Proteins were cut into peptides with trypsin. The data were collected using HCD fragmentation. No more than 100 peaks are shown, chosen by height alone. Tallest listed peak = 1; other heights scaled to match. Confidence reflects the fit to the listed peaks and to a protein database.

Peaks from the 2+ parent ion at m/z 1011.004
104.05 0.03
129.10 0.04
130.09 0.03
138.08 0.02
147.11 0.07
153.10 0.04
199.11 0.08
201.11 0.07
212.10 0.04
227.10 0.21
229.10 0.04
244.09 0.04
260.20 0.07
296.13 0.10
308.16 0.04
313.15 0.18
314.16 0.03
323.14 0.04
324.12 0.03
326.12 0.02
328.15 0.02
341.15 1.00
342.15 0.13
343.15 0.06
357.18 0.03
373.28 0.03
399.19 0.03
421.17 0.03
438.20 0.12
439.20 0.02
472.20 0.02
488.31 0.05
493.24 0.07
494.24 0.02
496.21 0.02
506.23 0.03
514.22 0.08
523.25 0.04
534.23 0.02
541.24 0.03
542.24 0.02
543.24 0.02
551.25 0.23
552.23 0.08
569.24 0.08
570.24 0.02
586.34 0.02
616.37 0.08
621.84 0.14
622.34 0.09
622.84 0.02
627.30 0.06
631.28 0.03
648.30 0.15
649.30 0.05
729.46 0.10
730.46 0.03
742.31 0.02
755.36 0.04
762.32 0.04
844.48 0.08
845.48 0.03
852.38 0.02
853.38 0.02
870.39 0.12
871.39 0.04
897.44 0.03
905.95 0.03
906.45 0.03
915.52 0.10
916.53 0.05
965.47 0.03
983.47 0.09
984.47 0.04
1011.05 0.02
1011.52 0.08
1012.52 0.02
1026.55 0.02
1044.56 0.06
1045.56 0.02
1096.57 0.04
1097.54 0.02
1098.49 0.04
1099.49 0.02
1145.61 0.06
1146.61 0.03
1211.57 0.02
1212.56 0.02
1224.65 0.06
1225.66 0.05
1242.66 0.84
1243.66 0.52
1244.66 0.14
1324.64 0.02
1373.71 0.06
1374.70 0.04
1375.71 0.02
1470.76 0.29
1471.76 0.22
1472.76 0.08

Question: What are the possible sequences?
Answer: (pyro)-QVPENPMPTEADIQDILK - 99%

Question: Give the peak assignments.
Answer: 104.05 imm(M), 129.10 y1-H2O, 130.09 y1-NH3, 147.11 y1, 199.11 internal-PT, 201.11 internal-PM-CO, 212.10 internal-NP, 227.10 internal-PE, 229.10 internal-PM, 244.09 internal-EN, 260.20 y2, 308.16 b3, 323.14 internal-PEN-H2O, 328.15 internal-PTE, 341.15 internal-PEN, 342.15 internal-PEN iso1, 343.15 internal-NPM, 357.18 internal-DIQ, 373.28 y3, 399.19 internal-PTEA, 438.20 internal-PENP, 439.20 internal-PENP iso1, 472.20 internal-DIQD, 488.31 y4, 514.22 internal-PTEAD, 523.25 a5, 551.25 b5, 569.24 internal-PENPM, 570.24 internal-PENPM iso1, 616.37 y5, 621.84 y11(2+), 622.34 y11(2+) iso1, 622.84 y11(2+) iso2, 627.30 internal-PTEADI, 631.28 b6-NH3, 648.30 b6, 649.30 b6 iso1, 729.46 y6, 730.46 y6 iso1, 762.32 b7-NH3, 844.48 y7, 845.48 y7 iso1, 897.44 y16-NH3(2+), 905.95 y16(2+), 906.45 y16(2+) iso1, 915.52 y8, 916.53 y8 iso1, 1026.55 y9-H2O, 1044.56 y9, 1045.56 y9 iso1, 1145.61 y10, 1146.61 y10 iso1, 1224.65 y11-H2O, 1225.66 y11-H2O iso1, 1242.66 y11, 1243.66 y11 iso1, 1244.66 y11 iso2, 1373.71 y12, 1470.76 y13, 1471.76 y13 iso1, 1472.76 y13 iso2

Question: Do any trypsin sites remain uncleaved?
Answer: There are none.

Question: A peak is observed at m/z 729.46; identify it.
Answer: m/z 729.46 is labelled y6, which refers to the last 6 residues (IQDILK), charge 1+.

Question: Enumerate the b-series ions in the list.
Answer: b3, b5 and b6.